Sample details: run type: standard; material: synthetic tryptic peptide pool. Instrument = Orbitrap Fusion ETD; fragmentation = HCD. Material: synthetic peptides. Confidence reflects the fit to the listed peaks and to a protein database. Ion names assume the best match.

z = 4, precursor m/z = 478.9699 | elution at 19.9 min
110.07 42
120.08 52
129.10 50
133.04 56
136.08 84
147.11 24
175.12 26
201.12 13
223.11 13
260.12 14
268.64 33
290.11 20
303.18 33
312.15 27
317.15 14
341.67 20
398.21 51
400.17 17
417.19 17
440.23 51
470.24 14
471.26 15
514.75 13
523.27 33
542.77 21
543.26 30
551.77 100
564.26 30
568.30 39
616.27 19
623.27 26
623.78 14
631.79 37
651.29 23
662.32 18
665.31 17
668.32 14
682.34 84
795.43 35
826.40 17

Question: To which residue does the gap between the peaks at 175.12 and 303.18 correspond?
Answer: Between the peaks lies a gap of 128.06, matching glutamine (Q), for which the residue mass is 128.06.

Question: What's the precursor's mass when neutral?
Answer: Neutral mass: 1911.850 Da; formula: (m/z − 1.00728) × 4.

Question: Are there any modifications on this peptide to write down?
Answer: Yes, it is modified: carbamidomethylation on C1 and carbamidomethylation on C7.

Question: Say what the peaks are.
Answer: 175.12: y1+ +R | 303.18: y2+ +Q | 440.23: y3+ +H | 568.30: y4+ +Q | 682.34: y5+ +N | 341.67: y5++ | 795.43: y6+ +L | 398.21: y6++ | 523.27: y8++ +SY | 551.77: y9++ +G | 631.79: y10++ +C(cam) | 417.19: b4+ | 564.26: b5+ +F | 651.29: b6+ +S | 616.27: b11++ | 665.31: y5-NH3+ | 514.75: y8-NH3++ | 542.77: y9-H2O++ | 543.26: y9-NH3++ | 623.27: y10-NH3++ | 400.17: b4-NH3+ | 317.15: b6-H2O++ | 133.04: a1+ | 110.07: Imm-H | 120.08: Imm-F | 136.08: Imm-Y | 623.78: y10-NH3++ isotope

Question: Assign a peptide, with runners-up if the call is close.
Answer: C(cam)GKAFSC(cam)GSYLNQHQR - 99%